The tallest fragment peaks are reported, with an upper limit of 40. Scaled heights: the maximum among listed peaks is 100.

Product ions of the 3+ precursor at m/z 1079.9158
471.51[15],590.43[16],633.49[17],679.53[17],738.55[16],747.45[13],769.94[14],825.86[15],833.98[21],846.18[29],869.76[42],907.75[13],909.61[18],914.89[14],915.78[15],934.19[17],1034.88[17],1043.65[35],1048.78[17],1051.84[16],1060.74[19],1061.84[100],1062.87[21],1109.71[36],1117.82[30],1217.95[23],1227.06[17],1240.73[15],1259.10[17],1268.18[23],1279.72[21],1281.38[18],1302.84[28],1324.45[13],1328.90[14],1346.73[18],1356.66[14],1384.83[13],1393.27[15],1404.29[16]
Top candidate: NIPGVQVTTAQGLNVLDITNADSLVITEAAAK with an M+1 precursor (confidence 25%); NIPGVQVTTAQGLN(+0.98)VLDITNADSLVITEAAAK (confidence 20%); something else (confidence 55%)
Peaks accounted for, taking the likeliest candidate: 1109.71 -> b11 | 1117.82 -> y11 | 1302.84 -> y13 | 1279.72 -> b13 | 1060.74 -> b21²⁺ | 590.43 -> y6 | 1051.84 -> b21-H2O²⁺ | 915.78 -> y9 | 1324.45 -> b26²⁺

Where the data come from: The sample was prepared from Staphylococcus aureus subsp. aureus str. Newman. Protease for the digest: trypsin. The fragmentation method was CID. Fragment masses are of low resolution, good to about 0.5 m/z.